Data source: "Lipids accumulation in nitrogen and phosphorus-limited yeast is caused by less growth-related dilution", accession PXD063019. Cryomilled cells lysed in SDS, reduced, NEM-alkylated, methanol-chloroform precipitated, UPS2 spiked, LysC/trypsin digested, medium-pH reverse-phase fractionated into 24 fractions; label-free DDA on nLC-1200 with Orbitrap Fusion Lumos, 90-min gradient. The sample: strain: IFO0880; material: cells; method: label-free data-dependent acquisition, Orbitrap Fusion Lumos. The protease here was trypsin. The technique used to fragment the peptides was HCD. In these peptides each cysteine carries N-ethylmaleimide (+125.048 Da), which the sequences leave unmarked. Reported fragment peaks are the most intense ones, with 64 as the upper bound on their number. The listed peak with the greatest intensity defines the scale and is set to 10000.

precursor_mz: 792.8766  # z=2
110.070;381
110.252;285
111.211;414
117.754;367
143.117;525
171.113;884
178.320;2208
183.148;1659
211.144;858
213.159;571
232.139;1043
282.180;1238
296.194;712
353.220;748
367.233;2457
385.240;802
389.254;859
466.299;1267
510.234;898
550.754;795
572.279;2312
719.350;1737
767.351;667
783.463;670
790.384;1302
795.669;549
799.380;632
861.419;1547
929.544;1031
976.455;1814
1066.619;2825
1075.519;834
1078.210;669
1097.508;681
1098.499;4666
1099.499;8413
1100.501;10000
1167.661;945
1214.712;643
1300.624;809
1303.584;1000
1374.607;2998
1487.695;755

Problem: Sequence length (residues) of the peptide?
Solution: Peptide length = 14 residues.

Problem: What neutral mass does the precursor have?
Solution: 1583.739 Da = 2 × (m/z − 1.00728).

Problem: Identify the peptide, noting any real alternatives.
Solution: PLACVDAAFPQDGR, high

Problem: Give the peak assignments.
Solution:
| m/z | ion |
|---|---|
| 183.15 | a2 |
| 211.14 | b2 |
| 232.14 | y2 |
| 282.18 | b3 |
| 510.23 | b4 |
| 572.28 | y5 |
| 719.35 | y6 |
| 790.38 | y7 |
| 861.42 | y8 |
| 976.46 | y9 |
| 1075.52 | y10 |
| 1303.58 | y11 |
| 1374.61 | y12 |
| 1487.70 | y13 |